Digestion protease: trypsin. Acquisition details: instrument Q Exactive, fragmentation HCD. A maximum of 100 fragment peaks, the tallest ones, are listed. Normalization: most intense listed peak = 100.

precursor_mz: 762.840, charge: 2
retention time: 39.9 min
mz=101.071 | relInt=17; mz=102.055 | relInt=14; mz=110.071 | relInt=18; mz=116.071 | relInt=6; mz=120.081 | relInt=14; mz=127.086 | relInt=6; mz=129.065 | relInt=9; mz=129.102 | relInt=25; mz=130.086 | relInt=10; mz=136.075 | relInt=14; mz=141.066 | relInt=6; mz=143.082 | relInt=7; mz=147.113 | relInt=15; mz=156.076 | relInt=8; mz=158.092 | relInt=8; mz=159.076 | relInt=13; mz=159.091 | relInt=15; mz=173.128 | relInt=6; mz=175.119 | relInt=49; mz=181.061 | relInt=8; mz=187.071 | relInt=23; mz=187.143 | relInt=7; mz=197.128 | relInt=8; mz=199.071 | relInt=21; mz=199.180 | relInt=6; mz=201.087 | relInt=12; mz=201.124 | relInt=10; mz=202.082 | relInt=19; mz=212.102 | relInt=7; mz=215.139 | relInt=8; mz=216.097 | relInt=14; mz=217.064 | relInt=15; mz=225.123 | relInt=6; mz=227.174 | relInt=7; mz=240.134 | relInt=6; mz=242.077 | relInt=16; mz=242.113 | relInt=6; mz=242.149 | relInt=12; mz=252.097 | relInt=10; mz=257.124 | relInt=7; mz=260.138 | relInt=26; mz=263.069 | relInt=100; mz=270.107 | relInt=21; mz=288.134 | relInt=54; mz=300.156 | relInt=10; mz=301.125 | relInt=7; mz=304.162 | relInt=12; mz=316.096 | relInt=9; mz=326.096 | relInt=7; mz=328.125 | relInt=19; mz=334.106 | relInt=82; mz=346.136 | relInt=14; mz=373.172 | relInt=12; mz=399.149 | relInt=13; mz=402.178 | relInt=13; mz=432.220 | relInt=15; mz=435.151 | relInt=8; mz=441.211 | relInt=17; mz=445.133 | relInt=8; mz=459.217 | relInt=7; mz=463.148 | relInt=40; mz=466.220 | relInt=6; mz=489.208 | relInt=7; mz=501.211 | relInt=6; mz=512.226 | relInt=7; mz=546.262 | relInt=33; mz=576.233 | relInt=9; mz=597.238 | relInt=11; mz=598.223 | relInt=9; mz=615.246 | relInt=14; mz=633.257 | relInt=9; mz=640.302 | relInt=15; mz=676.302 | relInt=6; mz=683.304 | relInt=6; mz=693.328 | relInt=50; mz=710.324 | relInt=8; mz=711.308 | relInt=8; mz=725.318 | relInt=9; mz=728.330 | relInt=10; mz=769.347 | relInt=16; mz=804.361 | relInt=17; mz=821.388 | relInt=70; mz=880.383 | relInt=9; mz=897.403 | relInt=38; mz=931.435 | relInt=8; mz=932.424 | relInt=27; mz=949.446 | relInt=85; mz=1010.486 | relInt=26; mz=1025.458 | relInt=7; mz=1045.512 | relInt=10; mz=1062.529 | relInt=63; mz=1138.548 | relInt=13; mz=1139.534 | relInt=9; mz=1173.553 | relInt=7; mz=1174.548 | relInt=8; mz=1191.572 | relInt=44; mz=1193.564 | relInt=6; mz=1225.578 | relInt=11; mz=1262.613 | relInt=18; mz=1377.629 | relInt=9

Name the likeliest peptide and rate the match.
M(+15.99)DAELQQFNQER (prob. 0.99)

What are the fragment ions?
mz,ion
175.119,y1
304.162,y2
432.220,y3
546.262,y4
693.328,y5
821.388,y6
949.446,y7
1062.529,y8
1191.572,y9
1262.613,y10
1377.629,y11
263.069,b2
334.106,b3
463.148,b4
576.233,b5
158.092,y1-17
676.302,y5-17
804.361,y6-17
931.435,y7-18
932.424,y7-17
466.220,y7-18^2+
1045.512,y8-17
1173.553,y9-18
1174.548,y9-17
199.071,b2-64
270.107,b3-64
316.096,b3-18
399.149,b4-64
445.133,b4-18
435.151,a4
159.076,internal DA-28
187.071,internal DA
201.087,internal AE
242.149,internal LQ
257.124,internal QQ
101.071,immonium Q
102.055,immonium E
120.081,immonium F